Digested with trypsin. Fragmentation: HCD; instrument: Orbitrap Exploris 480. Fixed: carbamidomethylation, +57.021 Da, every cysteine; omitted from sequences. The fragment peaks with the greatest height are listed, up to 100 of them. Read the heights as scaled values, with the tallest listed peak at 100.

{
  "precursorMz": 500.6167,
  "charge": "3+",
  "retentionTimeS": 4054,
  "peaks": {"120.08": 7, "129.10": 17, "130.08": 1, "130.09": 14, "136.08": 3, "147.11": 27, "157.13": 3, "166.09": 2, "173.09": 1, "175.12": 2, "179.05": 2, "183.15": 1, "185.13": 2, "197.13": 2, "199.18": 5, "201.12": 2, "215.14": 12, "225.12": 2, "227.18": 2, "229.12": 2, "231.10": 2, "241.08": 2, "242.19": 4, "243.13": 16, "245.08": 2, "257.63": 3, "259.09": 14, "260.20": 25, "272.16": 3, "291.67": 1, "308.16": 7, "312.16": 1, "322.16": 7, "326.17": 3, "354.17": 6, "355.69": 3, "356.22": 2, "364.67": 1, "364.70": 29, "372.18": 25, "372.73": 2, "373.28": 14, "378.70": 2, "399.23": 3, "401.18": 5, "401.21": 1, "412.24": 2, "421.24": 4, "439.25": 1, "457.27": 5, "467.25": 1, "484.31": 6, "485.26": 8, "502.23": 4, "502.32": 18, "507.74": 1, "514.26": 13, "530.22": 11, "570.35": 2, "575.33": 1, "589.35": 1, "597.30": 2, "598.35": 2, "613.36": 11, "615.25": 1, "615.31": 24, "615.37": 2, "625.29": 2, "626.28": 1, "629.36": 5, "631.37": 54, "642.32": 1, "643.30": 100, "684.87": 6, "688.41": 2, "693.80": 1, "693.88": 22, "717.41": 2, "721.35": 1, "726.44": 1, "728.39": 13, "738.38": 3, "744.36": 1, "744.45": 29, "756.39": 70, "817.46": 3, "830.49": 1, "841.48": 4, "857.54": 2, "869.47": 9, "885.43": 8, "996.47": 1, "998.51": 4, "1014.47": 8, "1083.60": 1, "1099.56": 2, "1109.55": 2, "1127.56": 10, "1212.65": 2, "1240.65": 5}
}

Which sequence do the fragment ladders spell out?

The precursor ion (m/z 500.6167, charge 3+) has a neutral mass of 1498.828 Da.

y ions read from the C-terminal end; the starting point is water plus a proton (19.018):
y1 147.11: +128.09 = K
y2 260.20: +113.09 = L/I
y3 373.28: +113.08 = L/I
y4 502.32: +129.04 = E
y5 631.37: +129.05 = E
y6 744.45: +113.08 = L/I
y7 857.54: +113.09 = L/I
Going from the last y ion to the whole peptide (MH+): 642.30 = an unresolved gap

From the N-terminus, the b series, with one proton (1.007) as its origin:
b2 243.13: +242.12 = a gap (could be E + L/I, or K + N, in either order)
b3 399.23: +156.10 = R
b4 514.26: +115.03 = D
b5 643.30: +129.04 = E
b6 756.39: +113.09 = L/I
b7 869.47: +113.08 = L/I
b8 998.51: +129.04 = E
b9 1127.56: +129.05 = E
b10 1240.65: +113.09 = L/I
How far from the last b ion to MH+ minus water? 241.17 = a gap (could be K + L/I, in either order)

From these steps alone: [gap 242.12]RDELLEELLK. L stands for leucine or isoleucine, which have the same mass.

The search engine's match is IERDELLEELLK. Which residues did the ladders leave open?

242.12 = IE (calculated 242.127)
Calculated mass 1498.824 Da; observed 1498.828 Da.

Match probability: 99%
Identified fragments: 129.10 -> y(1)-18, 130.09 -> y(1)-17, 147.11 -> y(1), 199.18 -> LL-28 internal, 215.14 -> a(2), 225.12 -> b(2)-18, 227.18 -> LL internal, 231.10 -> EE-28 internal, 241.08 -> EE-18 internal, 242.19 -> y(2)-18, 243.13 -> b(2), 245.08 -> DE internal, 257.63 -> b(4)^2+, 259.09 -> EE internal, 260.20 -> y(2), 322.16 -> b(5)^2+, 354.17 -> LEE-18 internal, 356.22 -> ELL internal, 372.18 -> LEE internal, 372.73 -> y(6)^2+, 373.28 -> y(3), 378.70 -> b(6)^2+, 399.23 -> b(3), 401.18 -> ERD internal, 484.31 -> y(4)-18, 485.26 -> ELLE internal, 502.32 -> y(4), 514.26 -> b(4), 530.22 -> ERDE internal, 613.36 -> y(5)-18, 615.31 -> a(5), 625.29 -> b(5)-18, 626.28 -> b(5)-17, 629.36 -> y(10)^2+, 631.37 -> y(5), 643.30 -> b(5), 684.87 -> y(11)-18^2+, 693.88 -> y(11)^2+, 726.44 -> y(6)-18, 728.39 -> a(6), 738.38 -> b(6)-18, 744.45 -> y(6), 756.39 -> b(6), 841.48 -> a(7), 857.54 -> y(7), 869.47 -> b(7), 998.51 -> b(8), 1099.56 -> a(9), 1109.55 -> b(9)-18, 1127.56 -> b(9), 1212.65 -> a(10), 1240.65 -> b(10)